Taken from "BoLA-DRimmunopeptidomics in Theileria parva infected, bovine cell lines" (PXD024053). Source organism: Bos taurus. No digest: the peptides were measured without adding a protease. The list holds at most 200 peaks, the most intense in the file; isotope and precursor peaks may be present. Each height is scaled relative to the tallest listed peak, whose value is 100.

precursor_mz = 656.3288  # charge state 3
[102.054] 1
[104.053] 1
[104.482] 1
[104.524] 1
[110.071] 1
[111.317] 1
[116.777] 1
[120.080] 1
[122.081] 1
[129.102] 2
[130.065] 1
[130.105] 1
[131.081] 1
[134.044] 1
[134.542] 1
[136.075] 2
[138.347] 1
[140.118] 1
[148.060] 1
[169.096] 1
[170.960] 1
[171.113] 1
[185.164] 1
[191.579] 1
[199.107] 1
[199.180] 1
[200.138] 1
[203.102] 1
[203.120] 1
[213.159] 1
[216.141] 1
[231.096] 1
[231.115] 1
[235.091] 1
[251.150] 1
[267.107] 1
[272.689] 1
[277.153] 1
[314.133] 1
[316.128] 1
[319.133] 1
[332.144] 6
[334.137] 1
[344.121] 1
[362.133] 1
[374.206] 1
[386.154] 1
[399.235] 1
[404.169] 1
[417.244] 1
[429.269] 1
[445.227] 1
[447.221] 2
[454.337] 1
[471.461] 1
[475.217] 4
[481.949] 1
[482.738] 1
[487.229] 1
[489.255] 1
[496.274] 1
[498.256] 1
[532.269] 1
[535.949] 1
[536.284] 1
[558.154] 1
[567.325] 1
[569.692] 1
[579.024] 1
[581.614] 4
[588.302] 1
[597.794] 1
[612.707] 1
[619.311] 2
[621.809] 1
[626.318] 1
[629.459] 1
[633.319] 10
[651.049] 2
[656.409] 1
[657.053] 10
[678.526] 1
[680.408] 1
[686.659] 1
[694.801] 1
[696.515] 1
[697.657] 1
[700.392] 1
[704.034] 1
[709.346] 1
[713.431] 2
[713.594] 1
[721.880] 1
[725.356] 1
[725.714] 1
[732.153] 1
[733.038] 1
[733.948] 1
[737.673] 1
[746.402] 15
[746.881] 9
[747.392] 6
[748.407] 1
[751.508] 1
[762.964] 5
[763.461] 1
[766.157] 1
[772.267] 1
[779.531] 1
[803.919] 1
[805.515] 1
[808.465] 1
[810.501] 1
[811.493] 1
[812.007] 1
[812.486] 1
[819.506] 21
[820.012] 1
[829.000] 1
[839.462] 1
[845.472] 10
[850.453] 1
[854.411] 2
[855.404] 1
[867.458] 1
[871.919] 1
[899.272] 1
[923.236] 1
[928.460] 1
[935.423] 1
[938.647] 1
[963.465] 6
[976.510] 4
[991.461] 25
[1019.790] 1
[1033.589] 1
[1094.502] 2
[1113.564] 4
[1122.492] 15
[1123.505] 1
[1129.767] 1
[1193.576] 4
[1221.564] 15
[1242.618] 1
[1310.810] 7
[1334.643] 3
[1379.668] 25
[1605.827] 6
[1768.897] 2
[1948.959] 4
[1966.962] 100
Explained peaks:
  148.060 y1 +E
  417.244 y3 +RI
  532.269 y4 +D
  633.319 y5 +T
  746.402 y6 +I
  845.472 y7 +V
  976.510 y8 +M
  1113.564 y9 +H
  1242.618 y10 +E
  621.809 y10^2
  1379.668 y11 +H
  746.881 y12^2 +I
  1605.827 y13 +L
  535.949 y13^3
  1768.897 y14 +Y
  928.460 y15^2 +S
  619.311 y15^3
  362.133 b3 +[-17.0265]-QSY
  475.217 b4 +L
  588.302 b5 +I
  725.356 b6 +H
  854.411 b7 +E
  991.461 b8 +H
  1122.492 b9 +M
  1221.564 b10 +V
  1334.643 b11 +I
  399.235 y3-H2O
  344.121 b3-H2O
  487.229 b8-H2O^2
  709.346 b12-H2O^2
  334.137 a3
  447.221 a4
  963.465 a8
  1094.502 a9
  1193.576 a10
  1966.962 p
  185.164 internal-VI-CO
  203.120 internal-MV-CO
  213.159 internal-VI
  231.115 internal-MV
  251.150 internal-IH
  267.107 internal-HE
  277.153 internal-YL
  386.154 internal-HEH-H2O
  404.169 internal-HEH
  102.054 Imm-E
  104.053 Imm-M
  110.071 Imm-H
  136.075 Imm-Y
Potential peptides: {"[-17.0265]-QSYLIHEHMVITDRIE": "firm"}
Mods: cyclisation to pyroglutamate on the N-terminus
Molecular formula: C87H135N23O27S
Precursor error: +1.4 ppm
Matched intensity: 71%
Bond coverage: 14 of 15
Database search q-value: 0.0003
Source protein: Integral membrane protein 2B (ITM2B, Q3T0P7)
Position in protein: 195-210
Organism: Bos taurus
Order not shown by the fragments: R14-I15
Likely co-fragmented peptide: RLEPAIQKFTKIVIPTD, charge 3, m/z 657.06; its peaks: y1 134.044, y2 235.091, y3 332.144, y4 445.227, b5 567.325, b6 680.408, b7 808.465, y9 1033.589